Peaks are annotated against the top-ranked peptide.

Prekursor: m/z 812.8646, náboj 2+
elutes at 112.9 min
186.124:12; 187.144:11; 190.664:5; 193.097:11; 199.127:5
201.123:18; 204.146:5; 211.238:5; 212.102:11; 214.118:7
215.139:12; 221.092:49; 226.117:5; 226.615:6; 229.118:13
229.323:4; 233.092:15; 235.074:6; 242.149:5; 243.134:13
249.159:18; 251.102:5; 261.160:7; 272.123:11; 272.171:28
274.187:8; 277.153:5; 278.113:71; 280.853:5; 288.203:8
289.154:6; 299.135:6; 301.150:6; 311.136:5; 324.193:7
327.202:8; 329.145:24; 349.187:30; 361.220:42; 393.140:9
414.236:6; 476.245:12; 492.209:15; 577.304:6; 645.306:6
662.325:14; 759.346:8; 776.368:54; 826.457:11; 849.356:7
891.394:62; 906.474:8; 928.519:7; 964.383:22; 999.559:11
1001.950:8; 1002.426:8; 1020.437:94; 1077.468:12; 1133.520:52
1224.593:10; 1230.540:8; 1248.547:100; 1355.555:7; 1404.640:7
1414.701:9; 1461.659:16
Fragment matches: a2 = 193.10 | DI-28 internal = 201.12 | GGV internal = 214.12 | IE-28 internal = 215.14 | b2 = 221.09 | DI internal = 229.12 | IE internal = 243.13 | GVD internal = 272.12 | y2 = 274.19 | b3 = 278.11 | GGVD internal = 329.15 | y3 = 361.22 | y4 = 476.25 | b5 = 492.21 | y5 = 662.33 | y6-17 = 759.35 | y6 = 776.37 | b8 = 849.36 | y7 = 891.39 | y8-18 = 1002.43 | y8 = 1020.44 | y9 = 1133.52 | y10-18 = 1230.54 | y10 = 1248.55 | y12 = 1404.64 | y13 = 1461.66
Proposed peptide: YGGVDIEDNWDSVR, probability 99%
Mods: none
Formula: C70H101N19O26
Calculated monoisotopic mass: 1623.7165 Da
Share of listed intensity explained: 67%
Bond coverage: 12 of 13
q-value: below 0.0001
Observed mass: 1623.715 Da

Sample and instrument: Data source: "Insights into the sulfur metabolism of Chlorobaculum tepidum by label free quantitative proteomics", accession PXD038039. Sample from Chlorobaculum tepidum TLS. Sample conditions: material: whole cell lysate; time: 20 hours post incubation. The peptides come from proteins digested with trypsin. The spectra were recorded with HCD fragmentation.